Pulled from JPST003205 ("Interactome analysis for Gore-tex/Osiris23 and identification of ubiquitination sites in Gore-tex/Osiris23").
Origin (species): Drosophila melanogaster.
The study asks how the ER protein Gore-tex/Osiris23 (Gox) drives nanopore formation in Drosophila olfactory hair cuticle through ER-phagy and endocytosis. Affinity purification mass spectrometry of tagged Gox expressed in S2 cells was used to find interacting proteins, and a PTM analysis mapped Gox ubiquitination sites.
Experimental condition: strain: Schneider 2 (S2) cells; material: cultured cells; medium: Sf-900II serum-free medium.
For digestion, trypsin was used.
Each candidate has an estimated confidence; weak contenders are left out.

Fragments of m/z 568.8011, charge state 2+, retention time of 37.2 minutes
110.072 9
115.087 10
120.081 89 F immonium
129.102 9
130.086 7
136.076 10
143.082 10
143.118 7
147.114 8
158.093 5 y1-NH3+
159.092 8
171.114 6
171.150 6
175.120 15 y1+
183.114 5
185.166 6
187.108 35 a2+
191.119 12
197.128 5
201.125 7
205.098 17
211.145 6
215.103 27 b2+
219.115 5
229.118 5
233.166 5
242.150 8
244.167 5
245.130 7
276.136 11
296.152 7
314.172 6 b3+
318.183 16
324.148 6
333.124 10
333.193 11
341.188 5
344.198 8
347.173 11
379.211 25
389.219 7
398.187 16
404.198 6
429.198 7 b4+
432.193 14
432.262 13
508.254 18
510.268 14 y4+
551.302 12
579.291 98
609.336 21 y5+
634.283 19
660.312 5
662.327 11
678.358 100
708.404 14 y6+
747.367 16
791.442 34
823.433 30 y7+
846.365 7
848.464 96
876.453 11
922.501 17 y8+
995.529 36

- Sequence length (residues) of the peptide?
  Length: 10 residues.

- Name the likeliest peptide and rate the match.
  DVVDVVTSFR, probability 99%
Another precursor seems to contribute: M[+15.9949]GQVVEADILGDEWK, 3+, precursor 569.27. Ions: y1+ 147.114, b3+ 333.124, y2+ 333.193, b4+ 432.193, y5+ 634.283, y6+ 747.367, b8+ 846.365